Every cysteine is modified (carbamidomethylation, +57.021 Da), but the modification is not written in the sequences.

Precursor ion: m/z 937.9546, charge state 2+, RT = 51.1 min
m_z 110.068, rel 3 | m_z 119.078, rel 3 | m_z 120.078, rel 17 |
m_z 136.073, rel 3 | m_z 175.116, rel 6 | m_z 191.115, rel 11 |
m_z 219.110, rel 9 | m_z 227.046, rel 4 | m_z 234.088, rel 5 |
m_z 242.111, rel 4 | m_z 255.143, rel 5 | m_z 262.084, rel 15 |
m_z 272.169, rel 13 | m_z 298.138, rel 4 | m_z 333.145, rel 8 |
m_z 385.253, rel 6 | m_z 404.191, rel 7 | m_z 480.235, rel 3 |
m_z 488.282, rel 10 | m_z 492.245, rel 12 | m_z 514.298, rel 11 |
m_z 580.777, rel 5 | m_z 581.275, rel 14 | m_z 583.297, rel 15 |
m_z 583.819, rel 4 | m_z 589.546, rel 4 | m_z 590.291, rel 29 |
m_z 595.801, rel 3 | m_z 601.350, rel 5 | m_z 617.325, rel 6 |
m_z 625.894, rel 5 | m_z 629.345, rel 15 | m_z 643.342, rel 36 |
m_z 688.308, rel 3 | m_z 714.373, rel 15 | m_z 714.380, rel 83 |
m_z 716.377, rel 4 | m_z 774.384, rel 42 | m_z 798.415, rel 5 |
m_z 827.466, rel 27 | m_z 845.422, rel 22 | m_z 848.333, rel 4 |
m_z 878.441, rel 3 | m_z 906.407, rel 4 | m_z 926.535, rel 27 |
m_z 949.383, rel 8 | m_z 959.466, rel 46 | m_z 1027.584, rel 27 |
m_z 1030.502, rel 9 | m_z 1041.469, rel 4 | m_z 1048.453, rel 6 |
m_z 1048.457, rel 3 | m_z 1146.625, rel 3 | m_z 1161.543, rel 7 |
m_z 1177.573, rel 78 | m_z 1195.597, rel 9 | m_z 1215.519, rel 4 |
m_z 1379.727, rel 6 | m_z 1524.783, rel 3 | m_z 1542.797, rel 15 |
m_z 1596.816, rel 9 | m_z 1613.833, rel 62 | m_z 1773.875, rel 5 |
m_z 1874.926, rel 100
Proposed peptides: {"TCAYTNHTVLPEALER": "confident, 99%"}
Modified residues: only the fixed ones
Calculated monoisotopic mass: 1873.8992 Da
Explained intensity: 40%
Organism: Oryctolagus cuniculus
Marked peaks:
  175.116 y1
  488.282 y4
  617.325 y5
  714.380 y6
  827.466 y7
  926.535 y8
  1027.584 y9
  514.298 y9^2+
  1379.727 y12
  1542.797 y13
  1613.833 y14
  1773.875 y15
  262.084 b2
  848.333 b7
  949.383 b8
  1048.453 b9
  1161.543 b10
  581.275 b10^2+
  1146.625 y10-H2O
  1524.783 y13-H2O
  1596.816 y14-NH3
  798.415 y14-H2O^2+
  878.441 y15-H2O^2+
  234.088 a2
  298.138 internal PEA
  136.073 immonium Y

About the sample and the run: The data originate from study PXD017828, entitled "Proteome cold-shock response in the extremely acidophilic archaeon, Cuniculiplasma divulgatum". The sample comes from Cuniculiplasma divulgatum. The sample: strain: S5 (JCM 30642T); material: cells; medium: modified DSMZ medium 88. The peptides result from digestion with trypsin.